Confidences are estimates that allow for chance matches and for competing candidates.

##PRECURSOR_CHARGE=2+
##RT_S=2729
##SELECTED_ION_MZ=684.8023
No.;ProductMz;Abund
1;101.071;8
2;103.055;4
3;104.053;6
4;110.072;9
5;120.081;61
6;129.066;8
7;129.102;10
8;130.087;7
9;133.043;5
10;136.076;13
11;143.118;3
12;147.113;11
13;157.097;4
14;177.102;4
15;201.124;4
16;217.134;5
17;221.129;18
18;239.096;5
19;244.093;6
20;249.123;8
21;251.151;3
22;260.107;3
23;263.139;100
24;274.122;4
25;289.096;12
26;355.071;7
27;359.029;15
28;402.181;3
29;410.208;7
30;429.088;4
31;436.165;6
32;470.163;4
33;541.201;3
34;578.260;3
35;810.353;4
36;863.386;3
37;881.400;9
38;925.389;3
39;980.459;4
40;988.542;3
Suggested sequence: GGNSNGALC(cam)QFPF
Confidence in the match: 0.50
Peak identities: y2 = 263.139, y3 = 410.208, b6-NH3 = 470.163, b7-NH3 = 541.201, internal GA = 129.066, internal LC(cam) = 274.122, internal C(cam)Q = 289.096, internal LC(cam)Q = 402.181, internal C(cam)QF = 436.165, immonium Q = 101.071, immonium F = 120.081, immonium C(cam) = 133.043

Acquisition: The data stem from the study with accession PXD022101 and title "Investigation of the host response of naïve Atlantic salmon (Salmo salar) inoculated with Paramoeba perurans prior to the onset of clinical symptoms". Sample: Salmo salar. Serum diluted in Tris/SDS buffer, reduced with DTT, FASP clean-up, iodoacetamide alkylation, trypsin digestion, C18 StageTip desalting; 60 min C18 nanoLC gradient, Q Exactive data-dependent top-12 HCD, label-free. Sample conditions: material: blood serum. The proteins were cleaved with trypsin. Data were collected with HCD fragmentation on Q Exactive.